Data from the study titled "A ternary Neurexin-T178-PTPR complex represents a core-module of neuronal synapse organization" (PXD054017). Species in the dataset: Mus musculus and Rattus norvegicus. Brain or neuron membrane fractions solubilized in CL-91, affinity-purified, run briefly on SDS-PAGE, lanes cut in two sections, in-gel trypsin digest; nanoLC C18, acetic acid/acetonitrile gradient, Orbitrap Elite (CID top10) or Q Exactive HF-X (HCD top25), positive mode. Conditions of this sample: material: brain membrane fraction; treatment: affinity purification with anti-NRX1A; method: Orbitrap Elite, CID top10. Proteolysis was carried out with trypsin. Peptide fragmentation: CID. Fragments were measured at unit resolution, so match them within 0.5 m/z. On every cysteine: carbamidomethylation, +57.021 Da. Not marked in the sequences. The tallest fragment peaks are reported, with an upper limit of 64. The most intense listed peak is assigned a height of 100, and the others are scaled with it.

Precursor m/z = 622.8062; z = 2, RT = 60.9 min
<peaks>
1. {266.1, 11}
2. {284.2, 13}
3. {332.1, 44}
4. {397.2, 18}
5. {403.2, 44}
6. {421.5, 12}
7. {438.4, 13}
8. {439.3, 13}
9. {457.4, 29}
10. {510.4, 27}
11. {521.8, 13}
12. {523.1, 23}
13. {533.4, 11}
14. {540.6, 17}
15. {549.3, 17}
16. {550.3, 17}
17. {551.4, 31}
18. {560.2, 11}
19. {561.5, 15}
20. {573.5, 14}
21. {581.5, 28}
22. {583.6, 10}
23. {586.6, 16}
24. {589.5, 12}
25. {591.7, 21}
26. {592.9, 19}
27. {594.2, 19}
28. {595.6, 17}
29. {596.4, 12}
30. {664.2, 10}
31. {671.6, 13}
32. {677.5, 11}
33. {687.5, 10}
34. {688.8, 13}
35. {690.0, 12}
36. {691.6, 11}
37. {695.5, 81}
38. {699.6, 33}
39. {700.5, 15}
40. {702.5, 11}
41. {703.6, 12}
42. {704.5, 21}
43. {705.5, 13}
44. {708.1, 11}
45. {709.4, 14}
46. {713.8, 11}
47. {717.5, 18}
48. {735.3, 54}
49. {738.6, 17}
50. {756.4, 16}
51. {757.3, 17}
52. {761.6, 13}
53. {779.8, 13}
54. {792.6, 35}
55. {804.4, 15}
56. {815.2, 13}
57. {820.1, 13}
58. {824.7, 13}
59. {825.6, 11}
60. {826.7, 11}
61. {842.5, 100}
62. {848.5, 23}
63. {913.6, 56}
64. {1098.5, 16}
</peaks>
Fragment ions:
y2 +HK 284.2
y3 +I 397.2
y4 +L 510.4
y5 +A 581.5
y6 +N 695.5
y7 +F 842.5
y8 +A 913.6
y8^2 457.4
y9^2 +M 523.1
y10^2 +G 551.4
b3 +[+27.9949]-DGM 332.1
b4 +A 403.2
b7 +FNA 735.3
b8 +L 848.5
b10 +IH 1098.5
Leading candidate: [+27.9949]-DGMAFNALIHK
Probability: 90%
Modifications: formylation on the N-terminus
Monoisotopic mass: 1243.6019 Da
Mass error: -3.3 ppm
Explained intensity: 45%